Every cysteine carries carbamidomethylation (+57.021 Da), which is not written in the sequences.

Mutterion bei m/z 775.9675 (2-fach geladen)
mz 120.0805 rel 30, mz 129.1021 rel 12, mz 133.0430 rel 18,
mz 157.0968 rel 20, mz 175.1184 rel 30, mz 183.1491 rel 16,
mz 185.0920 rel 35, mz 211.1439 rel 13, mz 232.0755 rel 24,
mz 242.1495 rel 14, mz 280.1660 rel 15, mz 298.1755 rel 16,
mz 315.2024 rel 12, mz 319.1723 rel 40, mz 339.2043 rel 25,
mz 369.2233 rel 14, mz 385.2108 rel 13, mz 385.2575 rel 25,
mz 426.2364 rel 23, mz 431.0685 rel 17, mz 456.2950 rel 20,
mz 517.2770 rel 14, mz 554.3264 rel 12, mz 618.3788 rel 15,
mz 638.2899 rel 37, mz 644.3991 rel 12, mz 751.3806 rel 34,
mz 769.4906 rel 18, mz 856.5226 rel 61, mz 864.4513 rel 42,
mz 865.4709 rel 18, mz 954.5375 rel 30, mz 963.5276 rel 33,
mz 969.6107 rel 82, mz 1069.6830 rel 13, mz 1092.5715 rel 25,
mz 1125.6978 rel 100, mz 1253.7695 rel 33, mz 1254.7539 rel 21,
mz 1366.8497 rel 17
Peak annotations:
| m/z | ion |
|---|---|
| 175.1184 | y1 |
| 385.2575 | y3 |
| 456.2950 | y4 |
| 769.4906 | y7 |
| 856.5226 | y8 |
| 969.6107 | y9 |
| 1125.6978 | y11 |
| 1253.7695 | y12 |
| 1366.8497 | y13 |
| 185.0920 | b2 |
| 298.1755 | b3 |
| 426.2364 | b4 |
| 618.3788 | y12-H2O++ |
| 280.1660 | b3-H2O |
| 157.0968 | a2 |
| 183.1491 | int PL-CO |
| 211.1439 | int PL |
| 242.1495 | int LQ |
| 339.2043 | int PLQ |
Candidate: SPLQGVLSSLLAPLR
Certainty: secure
Modifications: none; Chemical formula: C70H123N19O20; Error: +0.8 ppm; Explained intensity: 55%; Bond coverage: 9 of 14; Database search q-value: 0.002; Precursor neutral mass: 1549.920 Da

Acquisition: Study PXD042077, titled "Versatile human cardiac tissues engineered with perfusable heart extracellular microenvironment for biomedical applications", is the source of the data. Organism(s): Sus scrofa domesticus. The peptides come from proteins digested with trypsin. Tandem mass spectra were obtained on Q Exactive HF by means of HCD fragmentation.